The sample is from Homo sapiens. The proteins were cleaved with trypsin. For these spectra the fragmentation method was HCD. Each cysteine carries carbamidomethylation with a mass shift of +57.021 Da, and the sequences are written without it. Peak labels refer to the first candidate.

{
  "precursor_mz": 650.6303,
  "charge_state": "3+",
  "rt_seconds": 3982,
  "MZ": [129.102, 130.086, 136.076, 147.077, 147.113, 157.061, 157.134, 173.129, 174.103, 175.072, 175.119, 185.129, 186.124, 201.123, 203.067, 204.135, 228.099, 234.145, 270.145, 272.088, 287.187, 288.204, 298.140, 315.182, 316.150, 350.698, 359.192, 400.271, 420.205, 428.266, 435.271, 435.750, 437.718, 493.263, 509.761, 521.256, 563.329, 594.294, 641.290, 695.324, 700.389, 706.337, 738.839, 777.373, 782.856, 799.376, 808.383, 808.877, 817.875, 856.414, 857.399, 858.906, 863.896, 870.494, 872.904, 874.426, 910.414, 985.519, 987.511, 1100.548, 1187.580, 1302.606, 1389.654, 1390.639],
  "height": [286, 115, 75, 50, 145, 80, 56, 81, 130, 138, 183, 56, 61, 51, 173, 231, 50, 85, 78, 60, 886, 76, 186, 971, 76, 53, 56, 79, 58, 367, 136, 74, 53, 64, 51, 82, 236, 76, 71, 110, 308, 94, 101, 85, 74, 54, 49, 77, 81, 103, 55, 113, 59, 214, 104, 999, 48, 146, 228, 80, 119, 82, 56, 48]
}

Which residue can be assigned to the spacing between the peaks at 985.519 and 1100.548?
Gap 115.029: aspartate (D), residue mass 115.027.

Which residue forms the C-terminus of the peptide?
Arginine, R.

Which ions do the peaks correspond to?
[(700.389, "y5"), (563.329, "y4"), (870.494, "y7"), (298.140, "b3-H2O"), (175.119, "y1"), (203.067, "b2"), (985.519, "y8"), (175.072, "a2"), (435.271, "y3"), (1187.580, "y10"), (695.324, "y12++"), (738.839, "y13++"), (1302.606, "y11"), (817.875, "y15++"), (173.129, "SI-CO internal"), (1100.548, "y9"), (288.204, "y2"), (316.150, "b3"), (594.294, "y10++"), (435.750, "y7++"), (493.263, "y8++"), (157.134, "IA-CO internal"), (185.129, "IA internal"), (359.192, "SIAS internal"), (350.698, "y5++"), (201.123, "SI internal")]

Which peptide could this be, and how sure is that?
N[Deamidated]SIASSSDSDDGLHQFLR 99%

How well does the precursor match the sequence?
Calculation gives m/z 650.6327, hence an error of -3.7 ppm.

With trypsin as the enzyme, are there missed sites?
Zero.

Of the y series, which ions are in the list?
y1, y2, y3, y4, y5, y7, y8, y9, y10, y11, y12, y13 and y15.

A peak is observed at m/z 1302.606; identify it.
The ion at m/z 1302.606 is y11, corresponding to the last 11 residues (DSDDGLHQFLR), charge 1+.